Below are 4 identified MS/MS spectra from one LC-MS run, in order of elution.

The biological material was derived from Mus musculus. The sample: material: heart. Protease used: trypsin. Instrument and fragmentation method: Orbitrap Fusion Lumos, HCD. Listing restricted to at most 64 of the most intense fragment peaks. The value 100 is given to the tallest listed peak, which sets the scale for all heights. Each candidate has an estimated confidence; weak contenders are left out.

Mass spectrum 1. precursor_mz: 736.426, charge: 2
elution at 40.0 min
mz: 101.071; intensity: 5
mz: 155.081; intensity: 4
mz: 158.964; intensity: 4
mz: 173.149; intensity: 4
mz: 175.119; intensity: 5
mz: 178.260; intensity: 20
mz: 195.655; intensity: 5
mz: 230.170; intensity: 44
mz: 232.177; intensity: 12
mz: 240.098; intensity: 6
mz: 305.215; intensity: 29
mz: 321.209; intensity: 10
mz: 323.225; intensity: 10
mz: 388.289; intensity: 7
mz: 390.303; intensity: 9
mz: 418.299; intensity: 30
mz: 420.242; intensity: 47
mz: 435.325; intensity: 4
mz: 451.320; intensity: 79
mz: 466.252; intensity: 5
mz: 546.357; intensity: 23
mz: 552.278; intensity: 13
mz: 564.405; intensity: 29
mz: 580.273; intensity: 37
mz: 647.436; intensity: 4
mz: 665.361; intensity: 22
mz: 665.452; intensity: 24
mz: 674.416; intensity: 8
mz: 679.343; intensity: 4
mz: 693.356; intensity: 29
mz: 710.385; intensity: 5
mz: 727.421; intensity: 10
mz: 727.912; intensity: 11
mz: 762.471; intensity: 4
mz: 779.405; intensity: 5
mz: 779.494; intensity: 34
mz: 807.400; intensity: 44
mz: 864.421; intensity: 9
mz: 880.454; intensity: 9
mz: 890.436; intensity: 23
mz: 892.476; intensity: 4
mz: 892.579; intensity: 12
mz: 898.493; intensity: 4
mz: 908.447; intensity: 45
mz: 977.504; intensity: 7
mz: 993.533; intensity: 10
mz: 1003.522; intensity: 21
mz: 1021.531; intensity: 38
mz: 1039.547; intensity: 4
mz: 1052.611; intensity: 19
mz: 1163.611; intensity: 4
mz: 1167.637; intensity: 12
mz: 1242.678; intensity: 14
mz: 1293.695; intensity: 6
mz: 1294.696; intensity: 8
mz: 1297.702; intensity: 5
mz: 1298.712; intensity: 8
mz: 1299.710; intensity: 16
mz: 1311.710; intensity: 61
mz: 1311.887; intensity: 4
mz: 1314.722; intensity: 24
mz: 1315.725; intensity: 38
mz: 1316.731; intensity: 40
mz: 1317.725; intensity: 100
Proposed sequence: (tmtpro)-DC(cam)INTIK(tmtpro) (prob. 99%)
Intensity explained: 50%
Organism: Mus musculus
Residues whose order the peaks leave open: none
Peak labels:
mz: 101.071; intensity: 5; id: unassigned
mz: 155.081; intensity: 4; id: unassigned
mz: 158.964; intensity: 4; id: unassigned
mz: 173.149; intensity: 4; id: unassigned
mz: 175.119; intensity: 5; id: unassigned
mz: 178.260; intensity: 20; id: unassigned
mz: 195.655; intensity: 5; id: unassigned
mz: 230.170; intensity: 44; id: unassigned
mz: 232.177; intensity: 12; id: unassigned
mz: 240.098; intensity: 6; id: unassigned
mz: 305.215; intensity: 29; id: whole tag
mz: 321.209; intensity: 10; id: unassigned
mz: 323.225; intensity: 10; id: unassigned
mz: 388.289; intensity: 7; id: unassigned
mz: 390.303; intensity: 9; id: unassigned
mz: 418.299; intensity: 30; id: unassigned
mz: 420.242; intensity: 47; id: b1
mz: 435.325; intensity: 4; id: unassigned
mz: 451.320; intensity: 79; id: y1
mz: 466.252; intensity: 5; id: unassigned
mz: 546.357; intensity: 23; id: unassigned
mz: 552.278; intensity: 13; id: a2
mz: 564.405; intensity: 29; id: y2
mz: 580.273; intensity: 37; id: b2
mz: 647.436; intensity: 4; id: y3-H2O
mz: 665.361; intensity: 22; id: a3
mz: 665.452; intensity: 24; id: y3
mz: 674.416; intensity: 8; id: unassigned
mz: 679.343; intensity: 4; id: unassigned
mz: 693.356; intensity: 29; id: b3
mz: 710.385; intensity: 5; id: unassigned
mz: 727.421; intensity: 10; id: prec-H2O++
mz: 727.912; intensity: 11; id: prec-NH3++
mz: 762.471; intensity: 4; id: y4-NH3
mz: 779.405; intensity: 5; id: a4
mz: 779.494; intensity: 34; id: y4
mz: 807.400; intensity: 44; id: b4
mz: 864.421; intensity: 9; id: unassigned
mz: 880.454; intensity: 9; id: a5
mz: 890.436; intensity: 23; id: b5-H2O
mz: 892.476; intensity: 4; id: unassigned
mz: 892.579; intensity: 12; id: y5
mz: 898.493; intensity: 4; id: unassigned
mz: 908.447; intensity: 45; id: b5
mz: 977.504; intensity: 7; id: unassigned
mz: 993.533; intensity: 10; id: a6
mz: 1003.522; intensity: 21; id: b6-H2O
mz: 1021.531; intensity: 38; id: b6
mz: 1039.547; intensity: 4; id: unassigned
mz: 1052.611; intensity: 19; id: y6
mz: 1163.611; intensity: 4; id: unassigned
mz: 1167.637; intensity: 12; id: unassigned
mz: 1242.678; intensity: 14; id: unassigned
mz: 1293.695; intensity: 6; id: unassigned
mz: 1294.696; intensity: 8; id: unassigned
mz: 1297.702; intensity: 5; id: unassigned
mz: 1298.712; intensity: 8; id: unassigned
mz: 1299.710; intensity: 16; id: unassigned
mz: 1311.710; intensity: 61; id: unassigned
mz: 1311.887; intensity: 4; id: unassigned
mz: 1314.722; intensity: 24; id: unassigned
mz: 1315.725; intensity: 38; id: unassigned
mz: 1316.731; intensity: 40; id: unassigned
mz: 1317.725; intensity: 100; id: unassigned

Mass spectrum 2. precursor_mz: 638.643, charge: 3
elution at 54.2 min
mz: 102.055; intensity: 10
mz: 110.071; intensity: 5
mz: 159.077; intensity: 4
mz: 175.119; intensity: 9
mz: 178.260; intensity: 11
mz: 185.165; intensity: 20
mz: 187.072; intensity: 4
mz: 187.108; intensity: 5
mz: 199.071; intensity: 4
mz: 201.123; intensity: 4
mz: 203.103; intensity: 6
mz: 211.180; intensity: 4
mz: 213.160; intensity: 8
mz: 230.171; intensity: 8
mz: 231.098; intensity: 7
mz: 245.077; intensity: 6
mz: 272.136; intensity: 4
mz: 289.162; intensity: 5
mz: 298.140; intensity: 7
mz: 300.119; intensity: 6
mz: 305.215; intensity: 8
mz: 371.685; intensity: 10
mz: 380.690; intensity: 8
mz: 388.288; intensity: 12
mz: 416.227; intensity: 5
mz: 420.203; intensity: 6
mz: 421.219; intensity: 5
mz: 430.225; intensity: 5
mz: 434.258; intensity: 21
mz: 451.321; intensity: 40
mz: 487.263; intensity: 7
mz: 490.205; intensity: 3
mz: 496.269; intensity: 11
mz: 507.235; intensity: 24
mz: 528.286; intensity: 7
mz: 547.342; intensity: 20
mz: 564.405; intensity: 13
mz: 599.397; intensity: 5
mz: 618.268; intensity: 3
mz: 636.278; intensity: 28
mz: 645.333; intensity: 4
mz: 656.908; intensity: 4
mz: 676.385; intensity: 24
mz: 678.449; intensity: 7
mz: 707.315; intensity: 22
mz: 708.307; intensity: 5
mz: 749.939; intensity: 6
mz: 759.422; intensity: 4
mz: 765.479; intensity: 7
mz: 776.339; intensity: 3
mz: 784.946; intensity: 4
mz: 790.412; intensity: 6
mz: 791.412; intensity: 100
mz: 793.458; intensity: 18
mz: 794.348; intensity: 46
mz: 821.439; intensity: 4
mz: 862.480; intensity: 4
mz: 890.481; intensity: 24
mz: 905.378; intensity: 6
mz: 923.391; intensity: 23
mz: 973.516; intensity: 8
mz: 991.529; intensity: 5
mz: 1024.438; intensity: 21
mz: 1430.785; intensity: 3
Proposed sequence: (tmtpro)-ELEDVTESAESMNR (prob. 99%)
Intensity explained: 62%
Organism: Mus musculus
Residues whose order the peaks leave open: none
Peak labels:
mz: 102.055; intensity: 10; id: immonium E
mz: 110.071; intensity: 5; id: unassigned
mz: 159.077; intensity: 4; id: internal-SA
mz: 175.119; intensity: 9; id: y1
mz: 178.260; intensity: 11; id: unassigned
mz: 185.165; intensity: 20; id: unassigned
mz: 187.072; intensity: 4; id: unassigned
mz: 187.108; intensity: 5; id: unassigned
mz: 199.071; intensity: 4; id: unassigned
mz: 201.123; intensity: 4; id: internal-VT
mz: 203.103; intensity: 6; id: internal-TE-CO
mz: 211.180; intensity: 4; id: unassigned
mz: 213.160; intensity: 8; id: unassigned
mz: 230.171; intensity: 8; id: unassigned
mz: 231.098; intensity: 7; id: internal-TE
mz: 245.077; intensity: 6; id: internal-ED
mz: 272.136; intensity: 4; id: y2-NH3
mz: 289.162; intensity: 5; id: y2
mz: 298.140; intensity: 7; id: unassigned
mz: 300.119; intensity: 6; id: unassigned
mz: 305.215; intensity: 8; id: whole tag
mz: 371.685; intensity: 10; id: unassigned
mz: 380.690; intensity: 8; id: unassigned
mz: 388.288; intensity: 12; id: unassigned
mz: 416.227; intensity: 5; id: unassigned
mz: 420.203; intensity: 6; id: y3
mz: 421.219; intensity: 5; id: unassigned
mz: 430.225; intensity: 5; id: unassigned
mz: 434.258; intensity: 21; id: b1
mz: 451.321; intensity: 40; id: unassigned
mz: 487.263; intensity: 7; id: unassigned
mz: 490.205; intensity: 3; id: y4-NH3
mz: 496.269; intensity: 11; id: unassigned
mz: 507.235; intensity: 24; id: y4
mz: 528.286; intensity: 7; id: unassigned
mz: 547.342; intensity: 20; id: b2
mz: 564.405; intensity: 13; id: unassigned
mz: 599.397; intensity: 5; id: unassigned
mz: 618.268; intensity: 3; id: y5-H2O
mz: 636.278; intensity: 28; id: y5
mz: 645.333; intensity: 4; id: unassigned
mz: 656.908; intensity: 4; id: unassigned
mz: 676.385; intensity: 24; id: b3
mz: 678.449; intensity: 7; id: unassigned
mz: 707.315; intensity: 22; id: y6
mz: 708.307; intensity: 5; id: unassigned
mz: 749.939; intensity: 6; id: unassigned
mz: 759.422; intensity: 4; id: unassigned
mz: 765.479; intensity: 7; id: unassigned
mz: 776.339; intensity: 3; id: y7-H2O
mz: 784.946; intensity: 4; id: unassigned
mz: 790.412; intensity: 6; id: unassigned
mz: 791.412; intensity: 100; id: b4
mz: 793.458; intensity: 18; id: unassigned
mz: 794.348; intensity: 46; id: y7
mz: 821.439; intensity: 4; id: unassigned
mz: 862.480; intensity: 4; id: a5
mz: 890.481; intensity: 24; id: b5
mz: 905.378; intensity: 6; id: y8-H2O
mz: 923.391; intensity: 23; id: y8
mz: 973.516; intensity: 8; id: b6-H2O
mz: 991.529; intensity: 5; id: b6
mz: 1024.438; intensity: 21; id: y9
mz: 1430.785; intensity: 3; id: unassigned

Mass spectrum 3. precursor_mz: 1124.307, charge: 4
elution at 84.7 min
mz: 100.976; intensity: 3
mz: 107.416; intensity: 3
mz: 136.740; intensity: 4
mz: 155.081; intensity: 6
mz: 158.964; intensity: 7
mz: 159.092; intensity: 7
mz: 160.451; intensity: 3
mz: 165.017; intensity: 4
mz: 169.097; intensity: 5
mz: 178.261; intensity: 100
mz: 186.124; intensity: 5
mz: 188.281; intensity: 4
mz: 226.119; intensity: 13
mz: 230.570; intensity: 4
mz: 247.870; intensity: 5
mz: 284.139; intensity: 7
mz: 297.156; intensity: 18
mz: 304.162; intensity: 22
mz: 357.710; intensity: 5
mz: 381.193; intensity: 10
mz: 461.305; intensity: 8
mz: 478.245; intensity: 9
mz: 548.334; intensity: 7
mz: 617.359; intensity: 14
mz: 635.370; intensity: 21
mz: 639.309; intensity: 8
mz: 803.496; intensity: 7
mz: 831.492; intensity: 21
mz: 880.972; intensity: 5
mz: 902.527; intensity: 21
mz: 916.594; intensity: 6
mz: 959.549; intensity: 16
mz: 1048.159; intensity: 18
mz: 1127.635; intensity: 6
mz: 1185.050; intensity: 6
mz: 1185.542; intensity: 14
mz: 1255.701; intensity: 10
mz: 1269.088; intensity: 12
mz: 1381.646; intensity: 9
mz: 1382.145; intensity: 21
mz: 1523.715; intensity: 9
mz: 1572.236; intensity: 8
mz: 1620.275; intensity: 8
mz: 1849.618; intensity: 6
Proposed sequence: (tmtpro)-GVSSPVAGPAQPPPWPQPAPWSQPAFYDSSEQIASRDER (prob. 90%)
Intensity explained: 64%
Organism: Mus musculus
Residues whose order the peaks leave open: G1-V2, P5-V6, P9-A10, P13-W15, P16-Q17, P18-A19, P20-D28, S29-D37, E38-R39
Peak labels:
mz: 100.976; intensity: 3; id: unassigned
mz: 107.416; intensity: 3; id: unassigned
mz: 136.740; intensity: 4; id: unassigned
mz: 155.081; intensity: 6; id: internal-GP
mz: 158.964; intensity: 7; id: unassigned
mz: 159.092; intensity: 7; id: immonium W
mz: 160.451; intensity: 3; id: unassigned
mz: 165.017; intensity: 4; id: unassigned
mz: 169.097; intensity: 5; id: internal-PA
mz: 178.261; intensity: 100; id: unassigned
mz: 186.124; intensity: 5; id: unassigned
mz: 188.281; intensity: 4; id: unassigned
mz: 226.119; intensity: 13; id: internal-QP
mz: 230.570; intensity: 4; id: unassigned
mz: 247.870; intensity: 5; id: unassigned
mz: 284.139; intensity: 7; id: internal-PW
mz: 297.156; intensity: 18; id: internal-PAQ
mz: 304.162; intensity: 22; id: y2
mz: 357.710; intensity: 5; id: unassigned
mz: 381.193; intensity: 10; id: internal-PPW
mz: 461.305; intensity: 8; id: b2
mz: 478.245; intensity: 9; id: internal-PPPW
mz: 548.334; intensity: 7; id: b3
mz: 617.359; intensity: 14; id: b4-H2O
mz: 635.370; intensity: 21; id: b4
mz: 639.309; intensity: 8; id: y11++
mz: 803.496; intensity: 7; id: a6
mz: 831.492; intensity: 21; id: b6
mz: 880.972; intensity: 5; id: unassigned
mz: 902.527; intensity: 21; id: b7
mz: 916.594; intensity: 6; id: unassigned
mz: 959.549; intensity: 16; id: b8
mz: 1048.159; intensity: 18; id: y27+++
mz: 1127.635; intensity: 6; id: b10
mz: 1185.050; intensity: 6; id: y20++
mz: 1185.542; intensity: 14; id: y20++ isotope
mz: 1255.701; intensity: 10; id: b11
mz: 1269.088; intensity: 12; id: y22++
mz: 1381.646; intensity: 9; id: y24++
mz: 1382.145; intensity: 21; id: y24++ isotope
mz: 1523.715; intensity: 9; id: unassigned
mz: 1572.236; intensity: 8; id: unassigned
mz: 1620.275; intensity: 8; id: y28++
mz: 1849.618; intensity: 6; id: unassigned

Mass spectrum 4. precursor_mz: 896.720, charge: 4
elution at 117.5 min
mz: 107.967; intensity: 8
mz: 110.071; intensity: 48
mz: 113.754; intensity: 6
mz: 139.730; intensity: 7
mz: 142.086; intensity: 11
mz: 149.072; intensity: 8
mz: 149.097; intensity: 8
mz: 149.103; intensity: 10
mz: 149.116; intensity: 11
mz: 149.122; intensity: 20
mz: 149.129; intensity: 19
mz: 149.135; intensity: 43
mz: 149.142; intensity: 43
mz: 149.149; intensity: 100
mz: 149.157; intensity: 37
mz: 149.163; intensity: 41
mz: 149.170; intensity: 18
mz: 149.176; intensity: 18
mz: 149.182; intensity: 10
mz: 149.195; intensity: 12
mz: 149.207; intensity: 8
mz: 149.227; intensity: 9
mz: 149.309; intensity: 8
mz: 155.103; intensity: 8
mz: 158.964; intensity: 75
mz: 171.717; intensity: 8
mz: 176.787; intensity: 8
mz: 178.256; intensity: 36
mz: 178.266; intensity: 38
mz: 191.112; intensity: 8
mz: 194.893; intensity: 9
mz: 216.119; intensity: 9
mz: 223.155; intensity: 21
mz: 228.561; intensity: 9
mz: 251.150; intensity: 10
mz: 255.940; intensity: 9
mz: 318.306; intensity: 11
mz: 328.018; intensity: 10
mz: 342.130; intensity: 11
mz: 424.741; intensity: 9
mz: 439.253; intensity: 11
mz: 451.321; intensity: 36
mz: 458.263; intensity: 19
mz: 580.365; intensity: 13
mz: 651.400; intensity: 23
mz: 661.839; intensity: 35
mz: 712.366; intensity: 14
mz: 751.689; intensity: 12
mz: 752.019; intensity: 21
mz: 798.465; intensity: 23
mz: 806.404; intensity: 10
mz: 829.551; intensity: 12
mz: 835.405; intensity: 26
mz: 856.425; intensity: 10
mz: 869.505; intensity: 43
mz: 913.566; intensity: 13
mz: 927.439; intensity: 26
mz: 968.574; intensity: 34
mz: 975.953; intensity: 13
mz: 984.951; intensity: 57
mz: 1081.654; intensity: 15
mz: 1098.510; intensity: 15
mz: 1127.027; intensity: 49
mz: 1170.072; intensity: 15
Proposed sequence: (tmtpro)-LRPEDMFETWEDDLNGIHIVAFAEK(tmtpro) (prob. 99%)
Intensity explained: 35%
Organism: Mus musculus
Residues whose order the peaks leave open: L1-D5, M6-E8, W10-D12, L14-N15, I17-H18
Peak labels:
mz: 107.967; intensity: 8; id: unassigned
mz: 110.071; intensity: 48; id: immonium H
mz: 113.754; intensity: 6; id: unassigned
mz: 139.730; intensity: 7; id: unassigned
mz: 142.086; intensity: 11; id: unassigned
mz: 149.072; intensity: 8; id: unassigned
mz: 149.097; intensity: 8; id: unassigned
mz: 149.103; intensity: 10; id: unassigned
mz: 149.116; intensity: 11; id: unassigned
mz: 149.122; intensity: 20; id: unassigned
mz: 149.129; intensity: 19; id: unassigned
mz: 149.135; intensity: 43; id: unassigned
mz: 149.142; intensity: 43; id: unassigned
mz: 149.149; intensity: 100; id: unassigned
mz: 149.157; intensity: 37; id: unassigned
mz: 149.163; intensity: 41; id: unassigned
mz: 149.170; intensity: 18; id: unassigned
mz: 149.176; intensity: 18; id: unassigned
mz: 149.182; intensity: 10; id: unassigned
mz: 149.195; intensity: 12; id: unassigned
mz: 149.207; intensity: 8; id: unassigned
mz: 149.227; intensity: 9; id: unassigned
mz: 149.309; intensity: 8; id: unassigned
mz: 155.103; intensity: 8; id: unassigned
mz: 158.964; intensity: 75; id: unassigned
mz: 171.717; intensity: 8; id: unassigned
mz: 176.787; intensity: 8; id: unassigned
mz: 178.256; intensity: 36; id: unassigned
mz: 178.266; intensity: 38; id: unassigned
mz: 191.112; intensity: 8; id: unassigned
mz: 194.893; intensity: 9; id: unassigned
mz: 216.119; intensity: 9; id: unassigned
mz: 223.155; intensity: 21; id: unassigned
mz: 228.561; intensity: 9; id: unassigned
mz: 251.150; intensity: 10; id: unassigned
mz: 255.940; intensity: 9; id: unassigned
mz: 318.306; intensity: 11; id: unassigned
mz: 328.018; intensity: 10; id: unassigned
mz: 342.130; intensity: 11; id: internal-PED
mz: 424.741; intensity: 9; id: unassigned
mz: 439.253; intensity: 11; id: unassigned
mz: 451.321; intensity: 36; id: y1
mz: 458.263; intensity: 19; id: b5++
mz: 580.365; intensity: 13; id: y2
mz: 651.400; intensity: 23; id: y3
mz: 661.839; intensity: 35; id: b8++
mz: 712.366; intensity: 14; id: b9++
mz: 751.689; intensity: 12; id: unassigned
mz: 752.019; intensity: 21; id: unassigned
mz: 798.465; intensity: 23; id: y4
mz: 806.404; intensity: 10; id: unassigned
mz: 829.551; intensity: 12; id: unassigned
mz: 835.405; intensity: 26; id: unassigned
mz: 856.425; intensity: 10; id: unassigned
mz: 869.505; intensity: 43; id: y5
mz: 913.566; intensity: 13; id: unassigned
mz: 927.439; intensity: 26; id: b12++
mz: 968.574; intensity: 34; id: y6
mz: 975.953; intensity: 13; id: b13-H2O++
mz: 984.951; intensity: 57; id: b13++
mz: 1081.654; intensity: 15; id: y7
mz: 1098.510; intensity: 15; id: b15++
mz: 1127.027; intensity: 49; id: b16++
mz: 1170.072; intensity: 15; id: unassigned